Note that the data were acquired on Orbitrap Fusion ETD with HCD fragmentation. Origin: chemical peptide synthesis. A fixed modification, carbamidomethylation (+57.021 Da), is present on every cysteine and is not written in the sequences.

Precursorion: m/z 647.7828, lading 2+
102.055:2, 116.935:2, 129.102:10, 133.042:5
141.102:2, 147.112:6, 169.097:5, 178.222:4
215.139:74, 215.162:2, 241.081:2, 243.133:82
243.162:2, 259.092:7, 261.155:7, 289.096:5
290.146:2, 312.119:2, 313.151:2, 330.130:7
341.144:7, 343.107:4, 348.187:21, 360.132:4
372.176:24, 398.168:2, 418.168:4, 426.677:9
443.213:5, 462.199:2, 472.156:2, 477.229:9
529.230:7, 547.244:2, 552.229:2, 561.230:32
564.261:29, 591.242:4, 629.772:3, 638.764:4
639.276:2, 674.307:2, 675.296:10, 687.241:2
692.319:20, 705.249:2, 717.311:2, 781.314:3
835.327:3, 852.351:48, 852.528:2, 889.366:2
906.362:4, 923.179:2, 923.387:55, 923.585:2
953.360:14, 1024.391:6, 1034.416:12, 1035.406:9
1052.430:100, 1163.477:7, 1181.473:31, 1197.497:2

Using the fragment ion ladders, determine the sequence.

Neutral mass 1293.551 Da (precursor m/z 647.7828, 2+).

The y series goes from the C-terminus, and its starting value is water plus a proton (19.018):
y1 147.112: +128.094 = K
y2 261.155: +114.043 = N
y3 348.187: +87.032 = S
y4 477.229: +129.042 = E
y5 564.261: +87.032 = S
y6 692.319: +128.058 = Q
y7 852.351: +160.032 = C(+57.02)
y8 923.387: +71.036 = A
y9 1052.430: +129.043 = E
y10 1181.473: +129.043 = E
Last y ion to whole peptide (MH+): 113.09 = L/I

b ions, from the N-terminus, starting at a proton (1.007):
b2 243.133: +242.126 = maybe E + L/I, or K + N; order not shown
b3 372.176: +129.043 = E
b4 443.213: +71.037 = A
b(n) 1034.416: +591.203 = residues not identified by this step
Interval from the last b ion to the full peptide (MH+ less H2O): 242.13 = maybe E + L/I, or K + N; order not shown

The peptide that matches is IEEACQSESNK, with a calculated mass of 1293.551 Da. These steps cannot tell L from I.

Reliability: firm
Identified fragments:
147.112 → y1+
261.155 → y2+
348.187 → y3+
477.229 → y4+
564.261 → y5+
692.319 → y6+
852.351 → y7+
426.677 → y7++
923.387 → y8+
462.199 → y8++
1052.430 → y9+
1181.473 → y10+
591.242 → y10++
243.133 → b2+
372.176 → b3+
443.213 → b4+
1034.416 → b9+
129.102 → y1-H2O+
674.307 → y6-H2O+
675.296 → y6-NH3+
835.327 → y7-NH3+
418.168 → y7-NH3++
906.362 → y8-NH3+
1035.406 → y9-NH3+
215.139 → a2+
241.081 → int. EE-H2O
259.092 → int. EE
289.096 → int. CQ
312.119 → int. EEA-H2O
330.130 → int. EEA
360.132 → int. ACQ
102.055 → Imm-E
133.042 → Imm-C(cam)